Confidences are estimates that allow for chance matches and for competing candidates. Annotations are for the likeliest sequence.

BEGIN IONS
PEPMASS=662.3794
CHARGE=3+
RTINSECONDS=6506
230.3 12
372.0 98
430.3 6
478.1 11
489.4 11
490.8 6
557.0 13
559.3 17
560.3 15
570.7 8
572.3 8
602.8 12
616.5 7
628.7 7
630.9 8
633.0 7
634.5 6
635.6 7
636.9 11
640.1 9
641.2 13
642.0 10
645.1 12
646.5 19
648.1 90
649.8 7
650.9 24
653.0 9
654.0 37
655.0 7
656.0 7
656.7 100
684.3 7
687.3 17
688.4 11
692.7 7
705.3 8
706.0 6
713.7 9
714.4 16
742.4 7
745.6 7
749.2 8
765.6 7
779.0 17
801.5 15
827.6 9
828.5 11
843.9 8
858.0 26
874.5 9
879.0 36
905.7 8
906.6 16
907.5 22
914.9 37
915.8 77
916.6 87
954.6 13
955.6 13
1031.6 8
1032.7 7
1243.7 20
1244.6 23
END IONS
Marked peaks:
372.0 → y4^2 or y8^3
430.3 → b2
478.1 → y6^2
557.0 → y8^2
559.3 → b3
649.8 → y9^2
656.7 → precursor-H2O^3
687.3 → b4
714.4 → y10^2
742.4 → y4
954.6 → y6
1031.6 → b7
1243.7 → b9
Candidate sequences:
1. [TMT6plex]-TVEQWGTPDK[TMT6plex]LPR (99%)
Modifications: a TMT 6/10/11-plex tag on the N-terminus and a TMT 6/10/11-plex tag on K10; Elemental formula: C84[13C]8H147N21[15N]2O25; Theoretical neutral mass: 1984.1148 Da; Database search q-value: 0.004; Species: Mus musculus; Observed mass: 1984.116 Da; Peptide ends: one end was not made by the enzyme; Order taken from the database: T1-V2, G6-T7, P8-D9, K10-R13

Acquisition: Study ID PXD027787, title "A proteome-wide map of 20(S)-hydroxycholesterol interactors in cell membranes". The sample was obtained from Mus musculus. Sample conditions: strain: NIH3T3; material: cell lysate; extract: biotinylated 20(S)-hydroxycholesterol probe pulldown; method: TMT6plex labelling, real-time search. Proteins were digested with trypsin. MS/MS fragmentation: CID. Fragments were measured at unit resolution, so match them within 0.5 m/z.